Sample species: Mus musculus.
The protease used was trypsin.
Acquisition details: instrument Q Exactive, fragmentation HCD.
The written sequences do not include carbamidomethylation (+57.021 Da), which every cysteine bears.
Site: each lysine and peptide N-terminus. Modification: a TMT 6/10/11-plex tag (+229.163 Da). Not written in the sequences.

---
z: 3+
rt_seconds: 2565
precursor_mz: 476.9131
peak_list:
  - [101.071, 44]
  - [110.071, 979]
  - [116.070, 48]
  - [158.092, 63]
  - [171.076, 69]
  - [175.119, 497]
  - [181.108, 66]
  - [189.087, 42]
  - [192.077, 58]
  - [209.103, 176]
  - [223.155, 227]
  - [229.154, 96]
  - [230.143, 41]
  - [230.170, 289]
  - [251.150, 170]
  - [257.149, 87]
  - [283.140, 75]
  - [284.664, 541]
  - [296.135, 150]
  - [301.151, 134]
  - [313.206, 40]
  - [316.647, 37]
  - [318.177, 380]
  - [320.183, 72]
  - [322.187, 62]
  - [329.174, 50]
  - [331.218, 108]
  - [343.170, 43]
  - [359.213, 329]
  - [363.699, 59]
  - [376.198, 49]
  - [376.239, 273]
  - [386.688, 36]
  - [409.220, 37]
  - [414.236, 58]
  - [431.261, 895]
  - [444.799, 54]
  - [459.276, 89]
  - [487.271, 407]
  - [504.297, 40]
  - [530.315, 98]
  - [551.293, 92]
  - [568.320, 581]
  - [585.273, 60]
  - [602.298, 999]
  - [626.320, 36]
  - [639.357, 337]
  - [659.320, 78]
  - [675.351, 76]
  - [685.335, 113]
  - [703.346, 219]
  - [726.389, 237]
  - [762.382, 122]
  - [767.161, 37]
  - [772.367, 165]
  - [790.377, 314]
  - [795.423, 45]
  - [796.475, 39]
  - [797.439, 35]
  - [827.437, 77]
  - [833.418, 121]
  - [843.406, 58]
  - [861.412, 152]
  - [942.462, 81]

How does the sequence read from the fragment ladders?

Precursor neutral mass is 1427.717 Da (m/z 476.9131, charge state 3+).

Reading from the C-terminal end, the y series starts at water plus a proton (19.018):
y1 175.119: +156.101 = R
y2 318.177: +143.058 = E(+14.02)
y3 431.261: +113.084 = L/I
y4 568.320: +137.059 = H
y5 639.357: +71.037 = A
y6 726.389: +87.032 = S
y7 827.437: +101.048 = T
y8 942.462: +115.025 = D
Whole peptide (MH+) minus the last y ion: 486.26 = possibly A + W, or C(+57.02) + P, or E + Q, after taking off the terminal +229.16 (order not shown)

Series: b; read from: N-terminus; start: a proton (1.007):
b1 359.213: +358.206 = E with the terminal +229.16
b2 487.271: +128.058 = Q
b3 602.298: +115.027 = D
b4 703.346: +101.048 = T
b5 790.377: +87.031 = S
b6 861.412: +71.035 = A

This spectrum was matched to EQDTSAHLE[+14.0157]R, which has a computed mass of 1427.721 Da. The ladders do not distinguish L from I.

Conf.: 90%
Interpreted peaks:
- y1, 175.119
- y2, 318.177
- y3, 431.261
- y4, 568.320
- y4(2+), 284.664
- y5, 639.357
- y5(2+), 320.183
- y6, 726.389
- y6(2+), 363.699
- y7, 827.437
- y8, 942.462
- b1, 359.213
- b2, 487.271
- b3, 602.298
- b4, 703.346
- b5, 790.377
- b6, 861.412
- y1-NH3, 158.092
- y2-NH3, 301.151
- y4-NH3, 551.293
- b3-NH3, 585.273
- b4-H2O, 685.335
- b5-H2O, 772.367
- b6-H2O, 843.406
- a1, 331.218
- a2, 459.276
- a4, 675.351
- a5, 762.382
- a6, 833.418
- int TS-H2O, 171.076
- int AH-CO, 181.108
- int TS, 189.087
- int AH, 209.103
- int HL-CO, 223.155
- int LE[+14.0157]-CO, 229.154
- int HL, 251.150
- int LE[+14.0157], 257.149
- int SAH, 296.135
- int AHL, 322.187
- int SAHL, 409.220
- Imm-Q, 101.071
- Imm-H, 110.071
- whole tag, 230.170